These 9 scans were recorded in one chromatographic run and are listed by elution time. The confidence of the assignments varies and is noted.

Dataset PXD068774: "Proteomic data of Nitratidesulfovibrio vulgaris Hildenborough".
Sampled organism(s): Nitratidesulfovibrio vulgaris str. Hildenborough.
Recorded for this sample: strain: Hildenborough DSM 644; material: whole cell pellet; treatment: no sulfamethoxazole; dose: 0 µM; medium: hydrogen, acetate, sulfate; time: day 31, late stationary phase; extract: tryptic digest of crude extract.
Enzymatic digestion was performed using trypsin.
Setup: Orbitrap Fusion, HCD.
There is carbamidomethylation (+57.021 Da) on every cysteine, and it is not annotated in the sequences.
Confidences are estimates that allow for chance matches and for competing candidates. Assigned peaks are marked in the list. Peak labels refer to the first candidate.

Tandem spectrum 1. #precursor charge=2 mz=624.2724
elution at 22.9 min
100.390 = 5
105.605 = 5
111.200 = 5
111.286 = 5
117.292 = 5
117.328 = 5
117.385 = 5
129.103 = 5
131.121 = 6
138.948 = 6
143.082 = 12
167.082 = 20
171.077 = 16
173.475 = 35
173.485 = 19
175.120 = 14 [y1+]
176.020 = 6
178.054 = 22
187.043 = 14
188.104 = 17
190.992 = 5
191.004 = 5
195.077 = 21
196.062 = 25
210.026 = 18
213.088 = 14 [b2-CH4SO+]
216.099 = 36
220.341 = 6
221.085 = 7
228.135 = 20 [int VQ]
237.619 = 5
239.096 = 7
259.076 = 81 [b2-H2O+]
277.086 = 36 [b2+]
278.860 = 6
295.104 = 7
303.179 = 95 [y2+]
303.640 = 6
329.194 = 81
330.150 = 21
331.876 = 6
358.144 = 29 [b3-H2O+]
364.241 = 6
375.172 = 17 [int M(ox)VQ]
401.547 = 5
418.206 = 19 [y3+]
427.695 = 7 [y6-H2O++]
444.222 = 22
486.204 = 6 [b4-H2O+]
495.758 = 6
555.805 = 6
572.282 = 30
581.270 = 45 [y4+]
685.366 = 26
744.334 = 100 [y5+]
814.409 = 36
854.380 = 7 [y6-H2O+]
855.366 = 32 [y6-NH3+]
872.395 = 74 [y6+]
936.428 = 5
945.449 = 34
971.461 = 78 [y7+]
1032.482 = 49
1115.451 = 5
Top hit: EM(ox)VQYYDQR, probability 0.99
Theoretical neutral mass: 1246.5288 Da | Intensity explained: 49%

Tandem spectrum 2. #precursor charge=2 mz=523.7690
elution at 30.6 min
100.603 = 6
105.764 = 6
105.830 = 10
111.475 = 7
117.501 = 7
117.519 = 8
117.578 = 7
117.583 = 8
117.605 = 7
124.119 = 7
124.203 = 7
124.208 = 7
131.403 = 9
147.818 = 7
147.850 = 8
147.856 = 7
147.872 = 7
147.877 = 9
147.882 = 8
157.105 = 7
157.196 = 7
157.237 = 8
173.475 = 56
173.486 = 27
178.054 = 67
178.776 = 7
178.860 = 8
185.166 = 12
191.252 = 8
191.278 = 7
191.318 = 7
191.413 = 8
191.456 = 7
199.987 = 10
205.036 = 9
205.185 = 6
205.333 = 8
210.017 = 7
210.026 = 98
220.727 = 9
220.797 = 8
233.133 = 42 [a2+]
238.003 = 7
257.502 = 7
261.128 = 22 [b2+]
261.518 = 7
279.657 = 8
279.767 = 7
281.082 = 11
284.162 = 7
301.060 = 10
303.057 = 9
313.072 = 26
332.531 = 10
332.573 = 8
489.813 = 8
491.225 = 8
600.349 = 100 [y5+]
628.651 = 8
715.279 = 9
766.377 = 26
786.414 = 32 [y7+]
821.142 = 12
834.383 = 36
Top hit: M(ox)LADPQLSR, probability 0.80

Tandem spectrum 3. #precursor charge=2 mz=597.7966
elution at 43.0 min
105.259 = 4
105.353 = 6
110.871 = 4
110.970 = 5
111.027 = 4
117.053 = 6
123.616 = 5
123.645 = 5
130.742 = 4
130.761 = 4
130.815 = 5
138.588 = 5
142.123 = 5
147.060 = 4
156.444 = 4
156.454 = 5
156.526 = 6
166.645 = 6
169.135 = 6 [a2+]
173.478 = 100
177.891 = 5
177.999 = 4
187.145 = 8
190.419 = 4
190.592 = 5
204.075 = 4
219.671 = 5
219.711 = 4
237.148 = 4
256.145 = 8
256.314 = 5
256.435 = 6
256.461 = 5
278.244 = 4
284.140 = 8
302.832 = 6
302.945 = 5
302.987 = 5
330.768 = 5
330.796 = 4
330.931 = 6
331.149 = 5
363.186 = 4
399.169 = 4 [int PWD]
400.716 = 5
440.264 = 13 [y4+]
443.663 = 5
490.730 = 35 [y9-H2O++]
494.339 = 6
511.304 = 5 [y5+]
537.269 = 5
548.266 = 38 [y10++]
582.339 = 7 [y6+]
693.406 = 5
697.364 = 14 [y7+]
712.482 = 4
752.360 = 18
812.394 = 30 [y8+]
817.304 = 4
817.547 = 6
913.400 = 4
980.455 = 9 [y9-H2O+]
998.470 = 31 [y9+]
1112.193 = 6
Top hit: VPWDDAAPAPR, probability 0.99
Theoretical neutral mass: 1193.5829 Da | Intensity explained: 34%

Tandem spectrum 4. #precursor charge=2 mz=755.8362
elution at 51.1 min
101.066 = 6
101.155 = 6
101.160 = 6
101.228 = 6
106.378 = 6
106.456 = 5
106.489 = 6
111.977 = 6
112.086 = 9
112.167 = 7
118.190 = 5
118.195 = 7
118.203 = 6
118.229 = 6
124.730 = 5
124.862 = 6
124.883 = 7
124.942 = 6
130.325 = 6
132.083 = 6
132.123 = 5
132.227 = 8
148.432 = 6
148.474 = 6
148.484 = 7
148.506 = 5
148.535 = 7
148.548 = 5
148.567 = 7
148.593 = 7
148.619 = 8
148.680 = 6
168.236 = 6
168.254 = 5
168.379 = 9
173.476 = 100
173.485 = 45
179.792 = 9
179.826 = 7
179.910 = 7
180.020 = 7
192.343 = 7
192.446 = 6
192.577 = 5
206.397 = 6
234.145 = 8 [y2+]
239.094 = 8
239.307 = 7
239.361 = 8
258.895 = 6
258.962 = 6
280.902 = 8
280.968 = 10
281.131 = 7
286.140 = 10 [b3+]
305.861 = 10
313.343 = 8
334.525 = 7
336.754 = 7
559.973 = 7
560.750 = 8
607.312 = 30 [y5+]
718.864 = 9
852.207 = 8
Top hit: LGDLCCGQPFESK, probability 0.90
Theoretical neutral mass: 1509.6592 Da | Intensity explained: 8%

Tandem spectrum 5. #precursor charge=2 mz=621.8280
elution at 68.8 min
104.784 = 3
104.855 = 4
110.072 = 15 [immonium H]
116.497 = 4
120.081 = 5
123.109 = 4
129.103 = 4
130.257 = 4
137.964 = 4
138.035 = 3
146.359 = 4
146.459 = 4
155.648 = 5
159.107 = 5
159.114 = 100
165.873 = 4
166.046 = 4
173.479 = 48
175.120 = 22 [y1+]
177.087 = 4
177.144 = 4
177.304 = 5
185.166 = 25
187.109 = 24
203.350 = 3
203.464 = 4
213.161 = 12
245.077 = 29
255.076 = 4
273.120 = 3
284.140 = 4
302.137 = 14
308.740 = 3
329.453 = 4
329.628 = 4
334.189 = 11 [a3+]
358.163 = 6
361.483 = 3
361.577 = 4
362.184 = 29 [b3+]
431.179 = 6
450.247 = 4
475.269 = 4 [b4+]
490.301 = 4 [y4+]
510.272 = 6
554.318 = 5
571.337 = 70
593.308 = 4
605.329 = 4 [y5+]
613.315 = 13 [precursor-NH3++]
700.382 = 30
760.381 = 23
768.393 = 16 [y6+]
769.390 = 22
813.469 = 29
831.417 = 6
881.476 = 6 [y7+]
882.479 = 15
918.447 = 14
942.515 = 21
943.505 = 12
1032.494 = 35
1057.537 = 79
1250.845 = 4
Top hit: (pyro)-QIHLYDTTLR, probability 0.90
Theoretical neutral mass: 1241.6404 Da | Intensity explained: 14%
Probably mixed in: SVDELEPWIR (2+), giving b2+ 187.109, b3+ 302.137, b4+ 431.179, y4+ 571.337, y5+ 700.382, y6+ 813.469, y7+ 942.515, y8+ 1057.537

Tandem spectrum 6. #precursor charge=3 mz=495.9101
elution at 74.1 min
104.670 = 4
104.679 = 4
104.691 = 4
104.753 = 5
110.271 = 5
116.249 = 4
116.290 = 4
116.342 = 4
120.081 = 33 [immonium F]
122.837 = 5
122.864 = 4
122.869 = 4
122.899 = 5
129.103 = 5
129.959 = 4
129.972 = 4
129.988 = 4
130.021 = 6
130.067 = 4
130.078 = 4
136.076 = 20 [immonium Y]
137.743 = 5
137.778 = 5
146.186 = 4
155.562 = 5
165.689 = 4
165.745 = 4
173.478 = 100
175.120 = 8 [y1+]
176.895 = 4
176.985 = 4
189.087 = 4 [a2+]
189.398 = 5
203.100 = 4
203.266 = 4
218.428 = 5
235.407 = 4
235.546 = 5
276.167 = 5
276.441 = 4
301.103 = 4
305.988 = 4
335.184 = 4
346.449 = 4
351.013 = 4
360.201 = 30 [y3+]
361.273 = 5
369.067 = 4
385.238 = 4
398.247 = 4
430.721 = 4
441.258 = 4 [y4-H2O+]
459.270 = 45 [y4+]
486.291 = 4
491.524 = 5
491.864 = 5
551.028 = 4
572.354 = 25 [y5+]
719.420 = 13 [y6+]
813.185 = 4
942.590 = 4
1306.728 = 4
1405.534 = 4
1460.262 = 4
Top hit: DTYMQQFLVGQR, probability 0.90
Theoretical neutral mass: 1484.7082 Da | Intensity explained: 35%

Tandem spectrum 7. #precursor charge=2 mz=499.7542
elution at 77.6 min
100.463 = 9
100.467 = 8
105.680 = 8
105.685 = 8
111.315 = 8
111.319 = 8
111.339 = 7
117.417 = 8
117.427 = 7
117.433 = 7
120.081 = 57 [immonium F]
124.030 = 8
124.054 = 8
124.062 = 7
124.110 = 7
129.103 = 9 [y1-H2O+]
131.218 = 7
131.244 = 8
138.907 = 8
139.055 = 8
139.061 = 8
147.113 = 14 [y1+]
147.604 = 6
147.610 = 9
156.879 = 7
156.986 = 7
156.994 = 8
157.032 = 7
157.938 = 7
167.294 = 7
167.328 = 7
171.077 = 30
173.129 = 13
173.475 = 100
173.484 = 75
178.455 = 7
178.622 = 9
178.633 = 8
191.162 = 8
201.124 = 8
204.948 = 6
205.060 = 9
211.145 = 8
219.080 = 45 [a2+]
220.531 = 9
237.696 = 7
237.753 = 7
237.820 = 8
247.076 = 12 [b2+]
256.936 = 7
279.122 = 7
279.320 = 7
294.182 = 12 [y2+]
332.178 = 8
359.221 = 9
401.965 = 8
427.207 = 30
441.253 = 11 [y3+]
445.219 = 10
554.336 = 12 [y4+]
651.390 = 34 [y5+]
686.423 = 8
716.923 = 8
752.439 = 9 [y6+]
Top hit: DMTPLFFK, probability 0.99
Theoretical neutral mass: 997.4943 Da | Intensity explained: 26%

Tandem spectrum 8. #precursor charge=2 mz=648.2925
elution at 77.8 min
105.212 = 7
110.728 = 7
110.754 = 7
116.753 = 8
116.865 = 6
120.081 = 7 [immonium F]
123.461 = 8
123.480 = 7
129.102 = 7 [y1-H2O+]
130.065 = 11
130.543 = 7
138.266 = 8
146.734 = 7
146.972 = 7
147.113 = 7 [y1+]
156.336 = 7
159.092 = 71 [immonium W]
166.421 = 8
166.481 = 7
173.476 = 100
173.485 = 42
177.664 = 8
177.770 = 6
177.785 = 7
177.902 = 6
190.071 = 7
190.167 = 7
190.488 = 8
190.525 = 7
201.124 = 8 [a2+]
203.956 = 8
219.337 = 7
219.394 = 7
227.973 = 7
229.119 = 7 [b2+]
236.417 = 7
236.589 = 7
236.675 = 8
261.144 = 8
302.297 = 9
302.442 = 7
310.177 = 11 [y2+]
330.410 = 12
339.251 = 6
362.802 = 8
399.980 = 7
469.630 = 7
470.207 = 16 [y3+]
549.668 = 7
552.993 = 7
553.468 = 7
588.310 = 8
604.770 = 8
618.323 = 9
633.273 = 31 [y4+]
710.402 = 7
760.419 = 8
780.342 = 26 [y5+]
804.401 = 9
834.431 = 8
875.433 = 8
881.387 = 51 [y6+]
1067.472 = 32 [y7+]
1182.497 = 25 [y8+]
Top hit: IDWTFYCYK, probability 0.99
Theoretical neutral mass: 1294.5692 Da | Intensity explained: 37%

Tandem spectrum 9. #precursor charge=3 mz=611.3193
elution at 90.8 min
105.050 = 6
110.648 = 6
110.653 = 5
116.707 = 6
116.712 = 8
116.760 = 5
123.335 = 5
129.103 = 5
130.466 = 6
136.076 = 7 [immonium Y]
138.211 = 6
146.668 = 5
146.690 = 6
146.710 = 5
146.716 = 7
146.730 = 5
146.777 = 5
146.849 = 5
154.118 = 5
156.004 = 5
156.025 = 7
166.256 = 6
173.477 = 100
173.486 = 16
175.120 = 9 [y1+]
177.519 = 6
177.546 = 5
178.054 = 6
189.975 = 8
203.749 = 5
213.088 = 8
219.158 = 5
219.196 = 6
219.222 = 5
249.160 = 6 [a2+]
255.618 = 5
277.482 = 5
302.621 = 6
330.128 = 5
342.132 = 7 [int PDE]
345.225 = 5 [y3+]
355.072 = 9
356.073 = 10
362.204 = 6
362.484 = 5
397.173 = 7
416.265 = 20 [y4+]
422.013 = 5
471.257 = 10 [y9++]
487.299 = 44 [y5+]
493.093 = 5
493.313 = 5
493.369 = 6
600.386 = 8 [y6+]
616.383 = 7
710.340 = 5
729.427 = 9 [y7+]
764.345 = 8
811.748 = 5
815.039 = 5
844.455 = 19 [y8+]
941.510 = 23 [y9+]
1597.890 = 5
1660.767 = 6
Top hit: YLEEGVLSPDELAAGLR, probability 0.99
Theoretical neutral mass: 1830.9363 Da | Intensity explained: 29%